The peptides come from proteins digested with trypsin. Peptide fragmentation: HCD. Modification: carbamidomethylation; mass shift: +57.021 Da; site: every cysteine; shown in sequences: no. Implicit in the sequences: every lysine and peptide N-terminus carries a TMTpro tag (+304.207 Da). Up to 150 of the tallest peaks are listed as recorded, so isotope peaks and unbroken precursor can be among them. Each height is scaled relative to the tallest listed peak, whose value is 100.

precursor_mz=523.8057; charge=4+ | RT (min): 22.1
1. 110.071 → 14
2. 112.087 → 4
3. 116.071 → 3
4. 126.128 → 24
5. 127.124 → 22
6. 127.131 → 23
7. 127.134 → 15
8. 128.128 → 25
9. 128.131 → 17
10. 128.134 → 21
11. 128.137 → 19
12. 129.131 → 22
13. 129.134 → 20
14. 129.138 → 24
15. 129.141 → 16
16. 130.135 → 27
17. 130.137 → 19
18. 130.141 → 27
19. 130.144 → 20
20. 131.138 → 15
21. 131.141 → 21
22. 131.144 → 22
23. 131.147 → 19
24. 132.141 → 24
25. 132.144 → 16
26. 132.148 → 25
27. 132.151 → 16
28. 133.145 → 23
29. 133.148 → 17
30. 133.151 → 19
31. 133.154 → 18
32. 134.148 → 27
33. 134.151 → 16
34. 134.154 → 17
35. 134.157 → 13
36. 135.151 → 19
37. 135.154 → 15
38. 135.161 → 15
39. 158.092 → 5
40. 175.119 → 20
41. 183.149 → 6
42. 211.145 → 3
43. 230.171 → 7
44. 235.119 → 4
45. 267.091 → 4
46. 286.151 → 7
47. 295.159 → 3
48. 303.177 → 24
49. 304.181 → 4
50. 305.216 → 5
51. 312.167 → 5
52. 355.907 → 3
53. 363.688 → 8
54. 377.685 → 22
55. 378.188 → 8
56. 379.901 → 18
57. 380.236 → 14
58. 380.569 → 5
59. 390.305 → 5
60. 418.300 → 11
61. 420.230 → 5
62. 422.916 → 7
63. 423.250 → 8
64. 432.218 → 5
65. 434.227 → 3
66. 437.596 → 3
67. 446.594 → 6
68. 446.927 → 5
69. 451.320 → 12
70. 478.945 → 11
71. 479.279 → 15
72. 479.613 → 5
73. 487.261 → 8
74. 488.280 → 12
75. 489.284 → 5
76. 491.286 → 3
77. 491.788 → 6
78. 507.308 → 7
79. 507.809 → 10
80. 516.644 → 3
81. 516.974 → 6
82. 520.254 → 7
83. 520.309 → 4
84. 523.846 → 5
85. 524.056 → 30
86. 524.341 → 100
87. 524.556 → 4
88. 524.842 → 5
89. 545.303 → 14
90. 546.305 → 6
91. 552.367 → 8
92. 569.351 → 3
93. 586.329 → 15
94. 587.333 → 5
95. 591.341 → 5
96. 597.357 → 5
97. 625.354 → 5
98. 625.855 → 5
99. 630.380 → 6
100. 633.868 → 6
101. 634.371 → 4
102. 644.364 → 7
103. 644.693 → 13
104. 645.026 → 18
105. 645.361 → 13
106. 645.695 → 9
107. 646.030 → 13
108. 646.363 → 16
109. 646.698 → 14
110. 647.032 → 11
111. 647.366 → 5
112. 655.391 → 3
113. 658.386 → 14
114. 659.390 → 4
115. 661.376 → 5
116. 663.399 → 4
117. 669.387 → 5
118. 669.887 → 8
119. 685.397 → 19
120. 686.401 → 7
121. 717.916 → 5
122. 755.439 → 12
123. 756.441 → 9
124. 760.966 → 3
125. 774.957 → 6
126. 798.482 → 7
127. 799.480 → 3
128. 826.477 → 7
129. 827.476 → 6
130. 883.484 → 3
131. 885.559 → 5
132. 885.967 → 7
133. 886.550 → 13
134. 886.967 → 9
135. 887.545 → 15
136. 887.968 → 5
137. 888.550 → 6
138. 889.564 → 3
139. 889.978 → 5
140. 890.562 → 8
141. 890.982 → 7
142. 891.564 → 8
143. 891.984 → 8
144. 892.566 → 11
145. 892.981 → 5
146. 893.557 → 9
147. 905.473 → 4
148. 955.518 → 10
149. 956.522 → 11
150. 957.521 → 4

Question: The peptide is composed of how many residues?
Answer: Residues: 12.

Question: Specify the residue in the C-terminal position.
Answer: Arginine [R].

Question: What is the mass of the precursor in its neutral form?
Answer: Applying (m/z − 1.00728) × 4 yields 2091.194 Da.

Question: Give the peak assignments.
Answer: 175.119 -> y1 +R | 303.177 -> y2 +Q | 432.218 -> y3 +E | 545.303 -> y4 +L | 658.386 -> y5 +I | 755.439 -> y6 +P | 826.477 -> y7 +A | 955.518 -> y8 +E | 569.351 -> b4 2+ | 379.901 -> b4 3+ | 633.868 -> b5 2+ +E | 422.916 -> b5 3+ | 669.387 -> b6 2+ +A | 446.594 -> b6 3+ | 717.916 -> b7 2+ +P | 478.945 -> b7 3+ | 516.644 -> b8 3+ +I | 597.357 -> b10 3+ +LE | 158.092 -> y1-NH3 | 286.151 -> y2-NH3 | 625.354 -> b5-NH3 2+ | 112.087 -> imm. R-NH3 | 305.216 -> intact tag | 126.128 -> tag reporter | 127.124 -> tag reporter | 127.131 -> tag reporter | 127.134 -> tag reporter | 128.128 -> tag reporter | 128.131 -> tag reporter | 128.134 -> tag reporter | 128.137 -> tag reporter | 129.131 -> tag reporter | 129.134 -> tag reporter | 129.138 -> tag reporter | 129.141 -> tag reporter | 130.135 -> tag reporter | 130.137 -> tag reporter | 130.141 -> tag reporter | 130.144 -> tag reporter | 131.138 -> tag reporter | 131.141 -> tag reporter | 131.144 -> tag reporter | 131.147 -> tag reporter | 132.141 -> tag reporter | 132.144 -> tag reporter | 132.148 -> tag reporter | 132.151 -> tag reporter | 133.145 -> tag reporter | 133.148 -> tag reporter | 133.151 -> tag reporter | 133.154 -> tag reporter | 134.148 -> tag reporter | 134.151 -> tag reporter | 134.154 -> tag reporter | 134.157 -> tag reporter | 135.151 -> tag reporter | 135.154 -> tag reporter | 135.161 -> tag reporter | 304.181 -> y2 13C | 380.236 -> b4 3+ 13C | 380.569 -> b4 3+ 13C2 | 423.250 -> b5 3+ 13C | 446.927 -> b6 3+ 13C | 479.279 -> b7 3+ 13C | 479.613 -> b7 3+ 13C2 | 546.305 -> y4 13C | 625.855 -> b5-NH3 2+ 13C | 634.371 -> b5 2+ 13C | 659.390 -> y5 13C | 669.887 -> b6 2+ 13C | 756.441 -> y6 13C | 827.476 -> y7 13C | 956.522 -> y8 13C | 957.521 -> y8 13C2

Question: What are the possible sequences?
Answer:
1. KREDEAPILEQR | almost certain, 99%

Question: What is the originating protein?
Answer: Zinc finger MYM-type protein 3 (ZMYM3, Q14202), residues 1275 to 1286.